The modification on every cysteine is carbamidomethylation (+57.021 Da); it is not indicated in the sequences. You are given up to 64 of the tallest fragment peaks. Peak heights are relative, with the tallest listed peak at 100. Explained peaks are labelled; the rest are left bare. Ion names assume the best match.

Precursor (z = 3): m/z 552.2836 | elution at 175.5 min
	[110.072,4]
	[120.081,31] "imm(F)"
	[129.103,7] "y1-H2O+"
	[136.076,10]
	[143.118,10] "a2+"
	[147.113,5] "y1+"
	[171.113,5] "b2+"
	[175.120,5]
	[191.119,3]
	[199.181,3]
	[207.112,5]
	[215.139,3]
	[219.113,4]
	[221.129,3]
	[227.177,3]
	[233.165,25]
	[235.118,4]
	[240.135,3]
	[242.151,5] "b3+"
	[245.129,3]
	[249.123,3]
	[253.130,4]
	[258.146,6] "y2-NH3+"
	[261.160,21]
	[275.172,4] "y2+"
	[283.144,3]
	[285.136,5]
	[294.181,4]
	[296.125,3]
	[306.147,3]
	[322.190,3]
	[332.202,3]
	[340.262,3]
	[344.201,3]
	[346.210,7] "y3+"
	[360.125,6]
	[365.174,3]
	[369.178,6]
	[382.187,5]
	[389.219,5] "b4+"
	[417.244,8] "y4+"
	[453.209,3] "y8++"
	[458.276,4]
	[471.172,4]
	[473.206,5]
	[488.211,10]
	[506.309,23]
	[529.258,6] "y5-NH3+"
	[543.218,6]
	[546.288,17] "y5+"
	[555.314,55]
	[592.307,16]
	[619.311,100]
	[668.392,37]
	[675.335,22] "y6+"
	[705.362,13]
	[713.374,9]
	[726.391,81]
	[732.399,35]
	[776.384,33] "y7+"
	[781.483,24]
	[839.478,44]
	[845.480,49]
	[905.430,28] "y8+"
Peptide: GIAFITFETEEAAQK (prob. 0.99)
Modified residues: none
Precursor error: +2.4 ppm
Bond coverage: 11 of 14
From protein: Nucleolar phosphoprotein nucleolin, putative (BN1205_084960, B6KL12)
Residues: 481-495
Species: Toxoplasma gondii
Observed mass: 1653.829 Da
Order not fixed by the main ion series: G1-I2, I5-F7

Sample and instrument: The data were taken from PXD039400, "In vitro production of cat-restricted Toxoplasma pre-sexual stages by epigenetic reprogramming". Organisms in this study: Homo sapiens and Toxoplasma gondii RH. Sample details: strain: RH AP2XII-1 mAID / AP2XI-2 mAID; material: infected human foreskin fibroblast cells; genotype: AP2XII-1 and AP2XI-2 conditional double knockdown (auxin-inducible degron); treatment: indole-3-acetic acid (AP2 depletion); time: 48 h; medium: DMEM with 10% fetal bovine serum. The peptides result from digestion with trypsin. MS/MS acquired on Q Exactive HF.